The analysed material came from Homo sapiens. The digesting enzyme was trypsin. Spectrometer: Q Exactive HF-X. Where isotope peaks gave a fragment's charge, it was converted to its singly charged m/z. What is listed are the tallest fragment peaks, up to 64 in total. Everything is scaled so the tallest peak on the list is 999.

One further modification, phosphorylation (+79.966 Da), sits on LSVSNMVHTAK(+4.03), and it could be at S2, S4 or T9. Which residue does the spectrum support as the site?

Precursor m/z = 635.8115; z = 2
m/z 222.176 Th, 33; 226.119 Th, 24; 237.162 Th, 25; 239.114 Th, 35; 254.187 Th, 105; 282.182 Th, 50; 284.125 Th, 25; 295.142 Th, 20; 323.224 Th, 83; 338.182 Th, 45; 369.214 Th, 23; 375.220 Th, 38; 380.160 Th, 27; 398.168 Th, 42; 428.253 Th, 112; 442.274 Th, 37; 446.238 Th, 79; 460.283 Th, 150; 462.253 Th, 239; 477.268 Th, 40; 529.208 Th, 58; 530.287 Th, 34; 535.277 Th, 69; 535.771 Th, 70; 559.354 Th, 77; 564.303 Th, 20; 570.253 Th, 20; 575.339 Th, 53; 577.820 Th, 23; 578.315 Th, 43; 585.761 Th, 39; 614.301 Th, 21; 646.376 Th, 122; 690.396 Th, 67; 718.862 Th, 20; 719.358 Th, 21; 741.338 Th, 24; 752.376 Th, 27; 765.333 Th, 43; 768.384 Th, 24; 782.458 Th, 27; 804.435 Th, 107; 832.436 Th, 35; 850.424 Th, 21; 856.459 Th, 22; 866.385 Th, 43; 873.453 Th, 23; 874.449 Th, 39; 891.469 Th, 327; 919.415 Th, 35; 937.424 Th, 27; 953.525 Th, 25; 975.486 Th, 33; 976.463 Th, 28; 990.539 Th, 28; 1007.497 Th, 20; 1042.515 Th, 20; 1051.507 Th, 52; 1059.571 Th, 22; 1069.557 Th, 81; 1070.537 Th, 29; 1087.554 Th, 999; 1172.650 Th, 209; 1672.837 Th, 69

The modification is on S2: LS(+79.97)VSNMVHTAK(+4.03). It is S2, and not S4, that fits y8^2+ at 446.238, y8 at 891.469 and y9 at 990.539. Localization to S2 is in line with y4 at 460.283, y7 at 804.435 and y8 at 891.469; localization to T9 is not.

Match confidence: high, 99%
Interpreted peaks: y8 (891.469), y4 (460.283), y7 (804.435), y3 (323.224), y8^2+ (446.238), y5 (559.354), y6 (690.396), b3-H3PO4 (282.182), internal VHT (338.182), y8-NH3 (874.449), y4-H2O (442.274), y10-H3PO4^2+ (530.287), y2 (222.176), y9 (990.539), b3 (380.160), b4-H3PO4 (369.214), y8-H2O (873.453), b6-H3PO4 (614.301), b8-H3PO4 (850.424)